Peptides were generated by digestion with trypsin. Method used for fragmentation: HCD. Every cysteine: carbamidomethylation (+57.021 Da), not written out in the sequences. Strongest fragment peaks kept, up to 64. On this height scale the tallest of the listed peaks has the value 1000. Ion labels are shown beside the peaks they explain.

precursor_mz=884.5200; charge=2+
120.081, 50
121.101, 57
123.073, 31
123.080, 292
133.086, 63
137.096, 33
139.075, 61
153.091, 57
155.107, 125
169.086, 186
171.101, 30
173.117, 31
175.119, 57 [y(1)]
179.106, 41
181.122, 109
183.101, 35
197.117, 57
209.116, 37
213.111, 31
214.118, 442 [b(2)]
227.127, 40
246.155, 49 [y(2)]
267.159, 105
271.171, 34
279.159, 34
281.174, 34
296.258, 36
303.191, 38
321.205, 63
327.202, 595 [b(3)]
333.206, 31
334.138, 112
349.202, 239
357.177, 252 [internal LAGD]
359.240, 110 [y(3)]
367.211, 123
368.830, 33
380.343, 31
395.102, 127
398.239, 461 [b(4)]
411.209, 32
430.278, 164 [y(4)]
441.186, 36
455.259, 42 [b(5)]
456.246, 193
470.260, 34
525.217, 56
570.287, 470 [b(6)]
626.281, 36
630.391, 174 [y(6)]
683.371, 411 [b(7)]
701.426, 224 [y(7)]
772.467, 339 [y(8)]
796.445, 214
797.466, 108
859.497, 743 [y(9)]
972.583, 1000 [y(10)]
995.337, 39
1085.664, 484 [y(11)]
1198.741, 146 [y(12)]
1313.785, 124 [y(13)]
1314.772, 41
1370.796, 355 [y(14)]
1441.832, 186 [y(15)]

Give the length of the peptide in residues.
Residues: 18.

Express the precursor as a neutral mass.
1767.025 Da, which is the difference m/z − 1.00728 multiplied by 2.

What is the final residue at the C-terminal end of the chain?
The residue is arginine (R).

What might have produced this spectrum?
(+43.01)-AVLAGDLILSAASIALAR
How sure: almost certain, 99%

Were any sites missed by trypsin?
Missed cleavages: none.

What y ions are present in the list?
y1, y2, y3, y4, y6, y7, y8, y9, y10, y11, y12, y13, y14 and y15.

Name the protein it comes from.
All trans-polyprenyl-diphosphate synthase PDSS1 (PDSS1, Q5T2R2), residues 204 to 221.

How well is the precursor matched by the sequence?
Compared with the calculated m/z (884.5200), the error amounts to 0.0 ppm.